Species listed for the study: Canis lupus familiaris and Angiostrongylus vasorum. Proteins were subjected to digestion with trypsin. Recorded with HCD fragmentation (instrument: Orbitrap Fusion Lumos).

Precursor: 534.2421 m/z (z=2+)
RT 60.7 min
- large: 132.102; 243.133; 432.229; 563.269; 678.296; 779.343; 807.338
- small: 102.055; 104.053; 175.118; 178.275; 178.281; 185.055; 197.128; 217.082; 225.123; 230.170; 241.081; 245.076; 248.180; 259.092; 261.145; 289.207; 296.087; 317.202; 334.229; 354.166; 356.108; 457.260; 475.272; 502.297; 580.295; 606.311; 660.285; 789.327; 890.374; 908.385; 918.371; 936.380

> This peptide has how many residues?
Residue count: 7.

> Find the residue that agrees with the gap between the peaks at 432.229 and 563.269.
The match is methionine (M): gap 131.040, residue mass 131.040.

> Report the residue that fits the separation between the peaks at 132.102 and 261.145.
The difference is 129.043, which corresponds to glutamate (E), residue mass 129.043.

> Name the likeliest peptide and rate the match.
[TMT6plex]-SDMDEEL 99%

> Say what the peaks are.
Imm-E 102.055, Imm-M 104.053, y1 132.102, internal-DE-CO 217.082, cleaved tag 230.170, internal-EE-H2O 241.081, y2-H2O 243.133, internal-DE 245.076, internal-EE 259.092, y2 261.145, a1 289.207, b1 317.202, b2 432.229, b3 563.269, b4-H2O 660.285, b4 678.296, a5 779.343, b5-H2O 789.327, b5 807.338, a6 908.385, b6-H2O 918.371, b6 936.380

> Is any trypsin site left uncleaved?
Zero.

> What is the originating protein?
Complement C3 (C3, A0A8C0NYP3, Canis lupus), residues 799 to 805 (shared; other genes: 3).